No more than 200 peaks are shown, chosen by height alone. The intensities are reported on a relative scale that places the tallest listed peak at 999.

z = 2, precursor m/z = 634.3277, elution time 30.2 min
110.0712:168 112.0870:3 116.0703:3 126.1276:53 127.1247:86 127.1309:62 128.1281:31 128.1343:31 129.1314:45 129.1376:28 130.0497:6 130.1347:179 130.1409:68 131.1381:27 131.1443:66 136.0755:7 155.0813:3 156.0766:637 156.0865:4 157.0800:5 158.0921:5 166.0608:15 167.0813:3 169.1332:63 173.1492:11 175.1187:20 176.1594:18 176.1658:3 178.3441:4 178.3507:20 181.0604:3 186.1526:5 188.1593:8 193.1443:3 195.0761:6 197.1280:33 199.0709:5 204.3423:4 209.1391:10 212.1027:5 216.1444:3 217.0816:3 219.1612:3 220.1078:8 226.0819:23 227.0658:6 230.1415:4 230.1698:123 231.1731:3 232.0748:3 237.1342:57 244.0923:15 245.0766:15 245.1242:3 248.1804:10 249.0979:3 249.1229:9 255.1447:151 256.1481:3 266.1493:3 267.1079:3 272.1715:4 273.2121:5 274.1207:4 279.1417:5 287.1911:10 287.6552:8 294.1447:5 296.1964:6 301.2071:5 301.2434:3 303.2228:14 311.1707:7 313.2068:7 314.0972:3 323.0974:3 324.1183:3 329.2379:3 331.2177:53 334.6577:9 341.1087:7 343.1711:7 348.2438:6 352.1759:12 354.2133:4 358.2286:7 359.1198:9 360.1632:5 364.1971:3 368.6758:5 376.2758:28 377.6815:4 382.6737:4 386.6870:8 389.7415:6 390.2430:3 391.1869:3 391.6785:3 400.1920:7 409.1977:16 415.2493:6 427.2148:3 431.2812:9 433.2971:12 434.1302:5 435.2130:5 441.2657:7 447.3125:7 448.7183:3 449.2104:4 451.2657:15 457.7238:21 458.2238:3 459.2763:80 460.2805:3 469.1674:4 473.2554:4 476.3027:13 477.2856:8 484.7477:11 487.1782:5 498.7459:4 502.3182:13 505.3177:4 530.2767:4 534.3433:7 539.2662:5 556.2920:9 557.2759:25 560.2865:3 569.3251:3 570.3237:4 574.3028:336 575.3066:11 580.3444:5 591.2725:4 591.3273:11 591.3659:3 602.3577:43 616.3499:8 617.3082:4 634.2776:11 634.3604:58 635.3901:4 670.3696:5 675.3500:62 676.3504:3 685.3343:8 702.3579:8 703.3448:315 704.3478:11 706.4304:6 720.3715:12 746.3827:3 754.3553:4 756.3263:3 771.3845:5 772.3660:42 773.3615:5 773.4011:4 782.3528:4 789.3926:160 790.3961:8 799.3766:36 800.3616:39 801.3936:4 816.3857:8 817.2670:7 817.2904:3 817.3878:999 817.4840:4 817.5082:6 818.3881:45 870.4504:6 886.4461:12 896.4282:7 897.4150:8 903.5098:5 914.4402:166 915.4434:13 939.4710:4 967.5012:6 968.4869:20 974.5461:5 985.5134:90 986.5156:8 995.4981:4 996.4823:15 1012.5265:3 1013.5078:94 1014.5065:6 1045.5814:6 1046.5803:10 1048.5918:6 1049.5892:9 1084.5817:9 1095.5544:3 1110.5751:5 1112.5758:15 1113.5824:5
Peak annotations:
156.08: y1 +H
255.14: y2 +V
354.21: y3 +V
451.27: y4 +P
331.22: b1 +(tmt)-T
459.28: b2 +Q
574.30: b3 +D
703.34: b4 +E
817.39: b5 +N
914.44: b6 +P
1013.51: b7 +V
1112.58: b8 +V
237.13: y2-H2O
441.27: b2-H2O
556.29: b3-H2O
557.28: b3-NH3
685.33: b4-H2O
799.38: b5-H2O
800.36: b5-NH3
896.43: b6-H2O
897.42: b6-NH3
995.50: b7-H2O
996.48: b7-NH3
1095.55: b8-NH3
303.22: a1
431.28: a2
675.35: a4
789.39: a5
886.45: a6
985.51: a7
1084.58: a8
169.13: PV-CO internal
197.13: PV internal
212.10: NP internal
217.08: DE-CO internal
227.07: DE-H2O internal
244.09: QD internal
245.08: DE internal
296.20: PVV internal
311.17: NPV internal
341.11: DEN-H2O internal
359.12: DEN internal
487.18: QDEN internal
110.07: H immonium
230.17: intact tag
126.13: reporter ion
127.12: reporter ion
127.13: reporter ion
128.13: reporter ion
128.13: reporter ion
129.13: reporter ion
129.14: reporter ion
130.13: reporter ion
130.14: reporter ion
131.14: reporter ion
131.14: reporter ion
157.08: y1 isotope
231.17: intact tag isotope
256.15: y2 isotope
460.28: b2 isotope
575.31: b3 isotope
676.35: a4 isotope
704.35: b4 isotope
790.40: a5 isotope
818.39: b5 isotope
915.44: b6 isotope
986.52: a7 isotope
1014.51: b7 isotope
1113.58: b8 isotope
Best match: (tmt)-TQDENPVVH (very strong, 99%)
Molecular formula: C51[13C]4H87N14[15N]O19
Error: +0.1 ppm
Share of listed intensity explained: 83%
Neutral mass: 1266.641 Da
Order not fixed by the main ion series: none

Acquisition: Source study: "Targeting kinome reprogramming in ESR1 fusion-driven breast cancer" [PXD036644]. The study covers Homo sapiens and Mus musculus. Sample conditions: material: patient-derived xenograft tumor; clinical group: ER-positive breast cancer; fraction: 04. The proteins were cleaved with trypsin. Spectra from LTQ Orbitrap, fragmentation method HCD.